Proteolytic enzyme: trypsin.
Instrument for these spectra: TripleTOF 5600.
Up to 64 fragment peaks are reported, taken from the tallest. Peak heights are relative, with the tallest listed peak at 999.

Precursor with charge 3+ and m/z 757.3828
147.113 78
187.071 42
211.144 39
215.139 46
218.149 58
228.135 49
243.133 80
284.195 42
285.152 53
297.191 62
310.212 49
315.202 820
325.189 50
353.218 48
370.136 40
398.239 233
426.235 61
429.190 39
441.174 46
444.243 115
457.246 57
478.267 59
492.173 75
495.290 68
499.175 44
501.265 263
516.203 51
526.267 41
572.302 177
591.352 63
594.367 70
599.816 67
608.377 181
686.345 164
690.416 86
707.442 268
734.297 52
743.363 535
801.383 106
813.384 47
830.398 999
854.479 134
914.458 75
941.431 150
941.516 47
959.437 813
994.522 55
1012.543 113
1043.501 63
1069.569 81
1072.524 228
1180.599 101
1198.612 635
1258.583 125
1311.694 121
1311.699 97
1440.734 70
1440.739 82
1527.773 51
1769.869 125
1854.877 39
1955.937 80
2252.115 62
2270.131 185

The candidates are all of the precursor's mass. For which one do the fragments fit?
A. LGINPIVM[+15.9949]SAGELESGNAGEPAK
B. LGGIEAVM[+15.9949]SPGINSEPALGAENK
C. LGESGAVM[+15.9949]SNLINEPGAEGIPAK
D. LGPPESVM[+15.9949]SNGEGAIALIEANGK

A. Matching b and y ions: 27 for A, 2 for B, 4 for C and 1 for D.

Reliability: 0.99
Fragment ions: 147.113 is y1, 218.149 is y2, 315.202 is y3, 444.243 is y4, 501.265 is y5, 572.302 is y6, 686.345 is y7, 743.363 is y8, 830.398 is y9, 959.437 is y10, 1072.524 is y11, 1258.583 is y13, 284.195 is b3, 398.239 is b4, 495.290 is b5, 608.377 is b6, 707.442 is b7, 854.479 is b8, 941.516 is b9, 1012.543 is b10, 1069.569 is b11, 1198.612 is b12, 1311.699 is b13, 1440.739 is b14, 1527.773 is b15, 1769.869 is b18, 1955.937 is b20, 297.191 is y3-H2O, 426.235 is y4-H2O, 941.431 is y10-H2O, 1854.877 is y19-H2O, 478.267 is b5-NH3, 591.352 is b6-NH3, 690.416 is b7-NH3, 1180.599 is b12-H2O, 2270.131 is p, 187.071 is int(GE), 211.144 is int(PI), 215.139 is int(EL-CO), 228.135 is int(IN), 243.133 is int(EL), 310.212 is int(PIV), 325.189 is int(INP), 457.246 is int(PIVM[+15.9949])